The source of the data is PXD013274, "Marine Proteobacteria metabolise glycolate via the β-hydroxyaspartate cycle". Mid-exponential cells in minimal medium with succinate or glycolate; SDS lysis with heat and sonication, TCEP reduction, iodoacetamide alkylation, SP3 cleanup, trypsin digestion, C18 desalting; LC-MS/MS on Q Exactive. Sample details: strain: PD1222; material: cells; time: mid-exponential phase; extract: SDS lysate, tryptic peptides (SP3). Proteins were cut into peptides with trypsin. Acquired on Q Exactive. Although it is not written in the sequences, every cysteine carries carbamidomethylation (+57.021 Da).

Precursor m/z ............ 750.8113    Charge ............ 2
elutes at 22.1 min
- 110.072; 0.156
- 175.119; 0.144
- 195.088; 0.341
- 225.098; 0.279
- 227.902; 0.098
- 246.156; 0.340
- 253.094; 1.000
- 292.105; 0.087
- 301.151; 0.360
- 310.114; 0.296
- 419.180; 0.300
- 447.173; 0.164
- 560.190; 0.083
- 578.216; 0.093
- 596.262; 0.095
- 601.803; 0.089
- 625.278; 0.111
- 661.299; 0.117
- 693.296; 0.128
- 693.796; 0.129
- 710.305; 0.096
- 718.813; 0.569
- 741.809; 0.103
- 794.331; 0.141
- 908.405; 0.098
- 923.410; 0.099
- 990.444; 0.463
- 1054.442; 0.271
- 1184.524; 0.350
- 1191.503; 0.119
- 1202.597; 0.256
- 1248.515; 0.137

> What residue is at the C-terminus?
Arginine, written R.

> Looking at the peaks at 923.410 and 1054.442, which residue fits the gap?
Observed 131.032, residue mass 131.040, matched to methionine (M).

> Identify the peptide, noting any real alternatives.
DHGHMLACGM(ox)EAR
Estimated probability: 95%
Next best: none close

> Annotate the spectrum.
253.09 b2; 718.81 parent-CH4SO++; 990.44 y9-CH4SO; 1184.52 y11-CH4SO; 195.09 internal-HG; 246.16 y2; 419.18 a4; 310.11 b3; 225.10 a2; 1054.44 y9; 447.17 b4; 110.07 immonium H; 175.12 y1; 1248.52 y11; 693.80 y12++ 13C; 693.30 y12++; 1191.50 y10; 661.30 y12-CH4SO++; 741.81 parent-H2O++; 923.41 y8; 596.26 y10++; 578.22 b5; 292.11 b3-H2O

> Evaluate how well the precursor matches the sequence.
Calculated m/z: 750.8107; error: +0.8 ppm.